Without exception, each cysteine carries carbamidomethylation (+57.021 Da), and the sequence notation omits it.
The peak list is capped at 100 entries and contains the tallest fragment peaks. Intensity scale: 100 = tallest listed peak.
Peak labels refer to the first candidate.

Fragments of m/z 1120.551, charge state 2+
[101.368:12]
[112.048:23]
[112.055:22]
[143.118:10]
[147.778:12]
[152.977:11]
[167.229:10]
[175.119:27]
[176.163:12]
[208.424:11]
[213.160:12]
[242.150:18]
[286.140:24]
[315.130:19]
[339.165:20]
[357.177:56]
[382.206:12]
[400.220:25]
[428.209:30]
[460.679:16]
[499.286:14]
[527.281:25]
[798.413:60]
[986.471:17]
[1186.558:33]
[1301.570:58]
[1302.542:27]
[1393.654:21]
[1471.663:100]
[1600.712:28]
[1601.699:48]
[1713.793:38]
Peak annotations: 175.119 = y1 | 798.413 = y6 | 986.471 = y8 | 1186.558 = y10 | 1301.570 = y11 | 1471.663 = y13 | 1600.712 = y14 | 1713.793 = y15 | 242.150 = b3 | 357.177 = b4 | 428.209 = b5 | 527.281 = b6 | 339.165 = b4-H2O | 400.220 = a5 | 499.286 = a6 | 213.160 = VI internal | 286.140 = GLD internal
Peptide call: AGLDAVIEGIDEAGMPYSIYR
Estimated probability: 0.99
Other contenders: none
PTMs: none
Chemical formula: C99H154N24O33S
Calculated mass: 2239.0831 Da
Cleavages seen: 11 of 20
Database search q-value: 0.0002
From protein: Metallo-beta-lactamase (TPE_1223, S5ZZK3)
Protein positions: 276-296
Observed mass: 2239.087 Da

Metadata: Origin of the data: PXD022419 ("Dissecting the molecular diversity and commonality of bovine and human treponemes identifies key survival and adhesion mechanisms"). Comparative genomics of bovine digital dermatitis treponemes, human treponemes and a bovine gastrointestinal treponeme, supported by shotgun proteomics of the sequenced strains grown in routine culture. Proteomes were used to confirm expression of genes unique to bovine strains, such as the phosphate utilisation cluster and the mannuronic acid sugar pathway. Enzymatic digestion was performed using trypsin. Which instrument? Q Exactive.